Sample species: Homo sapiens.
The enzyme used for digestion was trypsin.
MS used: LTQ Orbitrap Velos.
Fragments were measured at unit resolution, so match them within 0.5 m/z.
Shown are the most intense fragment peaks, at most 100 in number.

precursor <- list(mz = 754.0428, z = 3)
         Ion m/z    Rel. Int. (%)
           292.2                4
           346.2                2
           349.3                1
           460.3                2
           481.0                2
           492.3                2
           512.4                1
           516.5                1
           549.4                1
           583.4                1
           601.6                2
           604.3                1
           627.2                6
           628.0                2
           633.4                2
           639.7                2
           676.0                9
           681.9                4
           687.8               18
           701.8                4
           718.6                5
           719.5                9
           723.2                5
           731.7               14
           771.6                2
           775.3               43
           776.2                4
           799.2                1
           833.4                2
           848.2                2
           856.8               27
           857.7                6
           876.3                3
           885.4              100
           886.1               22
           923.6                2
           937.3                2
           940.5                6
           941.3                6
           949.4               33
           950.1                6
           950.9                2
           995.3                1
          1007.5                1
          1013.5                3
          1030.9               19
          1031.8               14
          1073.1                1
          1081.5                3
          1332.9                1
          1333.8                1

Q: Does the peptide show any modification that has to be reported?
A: No reportable modification.

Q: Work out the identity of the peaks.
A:
731.7	y12^2
775.3	y13^2
856.8	y14^2
885.4	y15^2
1030.9	y17^2
687.8	y17^3
1081.5	y18^2
492.3	b4
949.4	b16^2 or y16^2

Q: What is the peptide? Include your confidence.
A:
1) VTYQGYSPYQLTWGRPSTR (0.99)

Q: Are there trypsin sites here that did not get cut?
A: There are none.

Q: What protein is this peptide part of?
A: NF-kappa-B inhibitor alpha (NFKBIA, P25963), residues 246 to 264.

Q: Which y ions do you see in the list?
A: y12, y13, y14, y15, y17 and y18.

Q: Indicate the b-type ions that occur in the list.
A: b4.